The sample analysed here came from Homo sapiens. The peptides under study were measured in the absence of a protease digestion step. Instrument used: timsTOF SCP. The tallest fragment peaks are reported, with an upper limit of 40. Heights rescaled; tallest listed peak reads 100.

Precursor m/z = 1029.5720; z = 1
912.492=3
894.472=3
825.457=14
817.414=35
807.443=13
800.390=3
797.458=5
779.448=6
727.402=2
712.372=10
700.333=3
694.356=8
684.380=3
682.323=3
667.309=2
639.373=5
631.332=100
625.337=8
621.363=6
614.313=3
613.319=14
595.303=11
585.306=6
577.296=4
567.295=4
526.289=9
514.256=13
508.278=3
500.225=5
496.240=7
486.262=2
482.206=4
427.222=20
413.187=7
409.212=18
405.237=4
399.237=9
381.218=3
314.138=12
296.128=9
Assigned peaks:
| m/z | ion |
|---|---|
| 631.332 | y6 |
| 817.414 | y7 |
| 427.222 | internal-PESI |
| 613.319 | y6-H2O |
| 825.457 | b7 |
| 807.443 | b7-H2O |
| 514.256 | internal-PESIS |
| 314.138 | internal-PES |
| 712.372 | b6 |
| 296.128 | internal-PES-H2O |
| 399.237 | b3 |
| 694.356 | b6-H2O |
| 625.337 | b5 |
| 413.187 | internal-WPE |
| 797.458 | a7 |
| 500.225 | internal-WPES |
| 405.237 | y4 |
| 684.380 | a6 |
| 894.472 | b8-H2O |
| 912.492 | b8 |
| 614.313 | y6-H2O iso1 |
Match: VLWPESISV
Match confidence: 0.99
Modified residues: none; Chemical formula: C49H76N10O14; From protein: Interleukin-4 receptor subunit alpha (IL4R, P24394); Taxon: Homo sapiens; Precursor neutral mass: 1028.565 Da